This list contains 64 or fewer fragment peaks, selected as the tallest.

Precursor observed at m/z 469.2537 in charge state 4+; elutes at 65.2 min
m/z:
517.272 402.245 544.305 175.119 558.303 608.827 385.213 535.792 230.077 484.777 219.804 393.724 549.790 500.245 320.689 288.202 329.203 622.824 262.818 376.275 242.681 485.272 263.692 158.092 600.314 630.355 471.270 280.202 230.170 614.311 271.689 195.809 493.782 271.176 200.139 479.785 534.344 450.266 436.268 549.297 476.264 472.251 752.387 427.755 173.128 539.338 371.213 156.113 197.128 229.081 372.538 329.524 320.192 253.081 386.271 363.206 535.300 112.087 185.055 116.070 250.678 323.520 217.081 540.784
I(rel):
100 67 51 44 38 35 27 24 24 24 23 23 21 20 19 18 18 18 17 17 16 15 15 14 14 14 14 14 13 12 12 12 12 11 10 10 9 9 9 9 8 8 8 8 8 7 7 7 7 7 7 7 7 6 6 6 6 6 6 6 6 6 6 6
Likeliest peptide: [TMT6plex]-RRDELSEEIN[Deamidated]NLR (prob. 80%); alternatively [TMT6plex]-RRDELSEEINN[Deamidated]LR (prob. 20%)
Protein match: Retrotransposon-derived protein PEG10 (PEG10, Q86TG7); Observed mass: 1872.986 Da
Fragment matches (first sequence): 517.272 (y4) | 402.245 (y3) | 175.119 (y1) | 558.303 (b7^2) | 230.077 (internal N[Deamidated]N) | 484.777 (b6-18^2) | 219.804 (b3^3) | 393.724 (b4^2) | 549.790 (b7-17^2) | 500.245 (y4-17) | 320.689 (b3-17^2) | 288.202 (y2) | 329.203 (b3^2) | 622.824 (b8^2) | 262.818 (b4^3) | 485.272 (b6-17^2) | 158.092 (y1-17) | 630.355 (y5) | 230.170 (intact tag) | 614.311 (b8-17^2) | 271.689 (b2^2) | 493.782 (b6^2) | 271.176 (y2-17) | 450.266 (b5^2) | 549.297 (b7-18^2) | 372.538 (b7^3) | 329.524 (b6^3) | 386.271 (b1) | 112.087 (R-17 immonium) | 217.081 (internal SE)

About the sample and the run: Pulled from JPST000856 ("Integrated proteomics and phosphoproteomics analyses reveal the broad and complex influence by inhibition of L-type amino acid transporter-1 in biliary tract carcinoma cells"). The material is from Homo sapiens. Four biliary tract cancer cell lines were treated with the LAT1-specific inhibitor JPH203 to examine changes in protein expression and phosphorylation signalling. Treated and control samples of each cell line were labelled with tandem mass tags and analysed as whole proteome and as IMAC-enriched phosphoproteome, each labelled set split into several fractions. Recorded for this sample: strain: KKU-055; material: biliary tract cancer cells; extract: whole proteome. Enzyme used for proteolysis: trypsin. The peptides were measured on Q Exactive.